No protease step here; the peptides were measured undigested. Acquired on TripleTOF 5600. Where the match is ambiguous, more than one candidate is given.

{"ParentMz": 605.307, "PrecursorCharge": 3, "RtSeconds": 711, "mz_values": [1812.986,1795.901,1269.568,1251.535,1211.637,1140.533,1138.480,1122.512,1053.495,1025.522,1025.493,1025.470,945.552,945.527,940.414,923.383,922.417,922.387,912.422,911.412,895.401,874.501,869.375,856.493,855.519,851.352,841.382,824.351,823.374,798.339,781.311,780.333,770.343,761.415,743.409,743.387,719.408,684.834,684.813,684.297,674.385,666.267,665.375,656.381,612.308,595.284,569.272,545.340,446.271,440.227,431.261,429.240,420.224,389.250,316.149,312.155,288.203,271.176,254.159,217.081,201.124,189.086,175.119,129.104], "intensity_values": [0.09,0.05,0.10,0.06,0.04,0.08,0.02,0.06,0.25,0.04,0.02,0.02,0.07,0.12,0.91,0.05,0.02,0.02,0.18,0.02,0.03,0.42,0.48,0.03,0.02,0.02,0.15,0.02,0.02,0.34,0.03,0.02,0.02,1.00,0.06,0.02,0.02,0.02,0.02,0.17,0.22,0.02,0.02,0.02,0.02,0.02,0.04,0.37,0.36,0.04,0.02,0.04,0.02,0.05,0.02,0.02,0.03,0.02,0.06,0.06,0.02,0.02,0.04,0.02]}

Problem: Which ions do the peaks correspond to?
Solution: y1 at 175.119, y2 at 288.203, y3 at 389.250, y4 at 446.271, y5 at 545.340, y6 at 674.385, y7 at 761.415, y8 at 874.501, y9 at 945.527, b2 at 254.159, b4 at 440.227, b5 at 569.272, b6 at 684.297, b7 at 798.339, b8 at 869.375, b9 at 940.414, b10 at 1053.495, b11 at 1140.533, b12 at 1269.568, b13^2+ at 684.813, y2-17 at 271.176, y4-17 at 429.240, y6-18 at 656.381, y7-18 at 743.409, y8-18 at 856.493, b7-18 at 780.333, b7-17 at 781.311, b8-18 at 851.352, b9-17 at 923.383, b11-18 at 1122.512, a7 at 770.343, a8 at 841.382, a9 at 912.422, int SE-28 at 189.086, int IS at 201.124, int SE at 217.081, int SEV at 316.149

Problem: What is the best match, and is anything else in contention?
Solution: RPGEEDNAAISEVGTIR (99%)

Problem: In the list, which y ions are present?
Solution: y1, y2, y3, y4, y5, y6, y7, y8 and y9.

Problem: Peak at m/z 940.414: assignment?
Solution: What appears at m/z 940.414 is b9, namely the first 9 residues (RPGEEDNAA), charge 1+.